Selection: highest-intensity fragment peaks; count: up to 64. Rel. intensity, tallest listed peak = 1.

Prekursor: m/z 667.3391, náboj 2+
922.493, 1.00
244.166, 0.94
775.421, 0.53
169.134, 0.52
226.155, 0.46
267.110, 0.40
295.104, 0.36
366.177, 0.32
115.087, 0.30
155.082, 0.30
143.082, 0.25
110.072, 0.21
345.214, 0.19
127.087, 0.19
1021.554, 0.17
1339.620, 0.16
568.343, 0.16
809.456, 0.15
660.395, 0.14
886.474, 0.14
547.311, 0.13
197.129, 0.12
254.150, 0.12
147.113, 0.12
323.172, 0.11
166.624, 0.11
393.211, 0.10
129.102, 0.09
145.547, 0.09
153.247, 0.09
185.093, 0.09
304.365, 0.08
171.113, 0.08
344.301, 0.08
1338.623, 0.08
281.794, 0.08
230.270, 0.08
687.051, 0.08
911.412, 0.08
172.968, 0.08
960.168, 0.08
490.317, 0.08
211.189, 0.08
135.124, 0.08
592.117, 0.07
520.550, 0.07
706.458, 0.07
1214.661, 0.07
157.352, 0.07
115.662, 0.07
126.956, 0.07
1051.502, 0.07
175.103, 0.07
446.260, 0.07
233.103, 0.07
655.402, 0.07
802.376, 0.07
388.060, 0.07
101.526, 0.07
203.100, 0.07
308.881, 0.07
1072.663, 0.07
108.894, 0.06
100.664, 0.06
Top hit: [Carbamyl]-DGPVFDLTTTPK 99%
Modifications: carbamylation on the N-terminus | Molecular formula: C59H92N14O21 | Calculated mass: 1332.6561 Da | Share of listed intensity explained: 41% | Bonds covered: 9 of 11 | Protein: Dihydropyrimidinase-related protein 3 (DPYSL3, Q14195) | Position in protein: 500-511 | Order taken from the database: D1-P3
Fragment annotation: y1-H2O = 129.102, y1 = 147.113, y2-H2O = 226.155, y2 = 244.166, int. GPV = 254.150, b3-H2O = 295.104, y3 = 345.214, y4 = 446.260, y5 = 547.311, y6 = 660.395, y7 = 775.421, y8 = 922.493, y9 = 1021.554

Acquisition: The analysed material came from Homo sapiens. Conditions of this sample: clinical group: histologically normal; time: adult; material: esophagus; extract: basic reversed-phase peptide fractionation; method: basic reversed-phase fractionation, LTQ Orbitrap Velos; fraction: 08. The experiment used HCD for fragmentation.